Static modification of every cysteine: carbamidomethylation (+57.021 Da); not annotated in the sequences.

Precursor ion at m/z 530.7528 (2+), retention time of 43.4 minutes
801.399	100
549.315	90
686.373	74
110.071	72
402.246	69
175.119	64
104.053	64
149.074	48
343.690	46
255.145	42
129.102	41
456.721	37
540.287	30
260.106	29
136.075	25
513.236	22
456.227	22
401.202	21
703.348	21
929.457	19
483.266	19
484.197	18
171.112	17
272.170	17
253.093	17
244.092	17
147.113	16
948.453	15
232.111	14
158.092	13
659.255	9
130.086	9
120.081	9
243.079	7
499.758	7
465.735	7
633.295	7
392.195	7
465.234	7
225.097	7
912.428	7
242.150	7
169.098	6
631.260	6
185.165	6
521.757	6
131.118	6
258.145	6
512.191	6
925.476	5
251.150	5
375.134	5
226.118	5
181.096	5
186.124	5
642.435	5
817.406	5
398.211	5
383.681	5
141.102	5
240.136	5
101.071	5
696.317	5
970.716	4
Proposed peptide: MQN[Deamidated]HFGAVR - near certain
Formula: C45H69N15O13S | Calculated monoisotopic mass: 1059.4920 Da | Precursor mass error: -0.9 ppm | Bonds covered: 6 of 8 | Source protein: Nucleoporin p54 (NUP54, Q7Z3B4) | Residues: 440-448 | Species: Homo sapiens | Measured neutral mass: 1059.491 Da | Stretches of unproven order: G6-V8
Identified fragments: y7 = 801.399 | y5 = 549.315 | y6 = 686.373 | imm. H = 110.071 | y4 = 402.246 | y1 = 175.119 | imm. M = 104.053 | y6^2 = 343.690 | y8-17^2 = 456.721 | b2 = 260.106 | y7^2 = 401.202 | y8 = 929.457 | a4 = 484.197 | int N[Deamidated]H = 253.093 | int QN[Deamidated] = 244.092 | a2 = 232.111 | y1-17 = 158.092 | b5 = 659.255 | imm. F = 120.081 | b2-17 = 243.079 | y8^2 iso1 = 465.735 | y8^2 = 465.234 | int N[Deamidated]H-28 = 225.097 | y8-17 = 912.428 | b4 = 512.191 | b3 = 375.134 | imm. Q = 101.071
Probable co-eluting peptide: IGSTYGPPGGR/2 at m/z 531.27, with b2 = 171.112 | b3 = 258.145 | y5 = 483.266 | y6 = 540.287 | y7 = 703.348 | y10 = 948.453

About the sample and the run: Source organism: Homo sapiens. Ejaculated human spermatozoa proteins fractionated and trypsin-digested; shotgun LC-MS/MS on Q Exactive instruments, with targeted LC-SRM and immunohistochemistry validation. Conditions of this sample: material: ejaculated spermatozoa. Proteolytic enzyme: trypsin. Tandem mass spectra were obtained by HCD.